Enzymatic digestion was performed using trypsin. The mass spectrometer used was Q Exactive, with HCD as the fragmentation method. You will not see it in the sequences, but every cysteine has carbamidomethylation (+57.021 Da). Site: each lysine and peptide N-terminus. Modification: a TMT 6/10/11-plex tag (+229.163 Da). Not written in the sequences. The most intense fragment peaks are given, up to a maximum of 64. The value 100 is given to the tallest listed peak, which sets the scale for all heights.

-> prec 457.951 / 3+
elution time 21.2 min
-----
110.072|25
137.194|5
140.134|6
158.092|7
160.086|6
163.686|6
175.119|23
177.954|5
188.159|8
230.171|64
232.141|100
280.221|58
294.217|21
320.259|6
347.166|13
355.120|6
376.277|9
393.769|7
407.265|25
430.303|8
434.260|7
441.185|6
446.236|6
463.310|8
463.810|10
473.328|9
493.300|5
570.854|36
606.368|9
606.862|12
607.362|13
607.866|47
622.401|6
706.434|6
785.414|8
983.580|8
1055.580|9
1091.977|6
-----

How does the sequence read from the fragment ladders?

At charge 3+, a precursor m/z of 457.951 gives a neutral mass of 1370.831 Da.

y series, read from the C-terminus, starting from water plus a proton (19.018):
y1 175.119: +156.101 = R
y2 232.141: +57.022 = G
y3 347.166: +115.025 = a mass that would fit D
y4 446.236: +99.070 = V
y 785.414: +339.178 = unidentified residues
From the final y ion to the whole peptide (MH+): 586.42 = K(+229.16) with the terminal +229.16

Putting the steps together: K[339.178 Da]V[115.025 Da]GR. This is not a full sequence.

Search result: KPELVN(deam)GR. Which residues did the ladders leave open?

PEL accounts for the 339.178 gap (calc. 339.179).
N(deam) accounts for the 115.025 gap (calc. 115.027).
Whole peptide: calculated 1370.829 Da, measured 1370.831.

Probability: 99%
Assigned peaks: 158.092 y1-NH3, 175.119 y1, 230.171 whole tag, 232.141 y2, 294.217 b1^2, 347.166 y3, 407.265 b3^2, 446.236 y4, 463.810 b4^2, 570.854 b6^2, 785.414 y7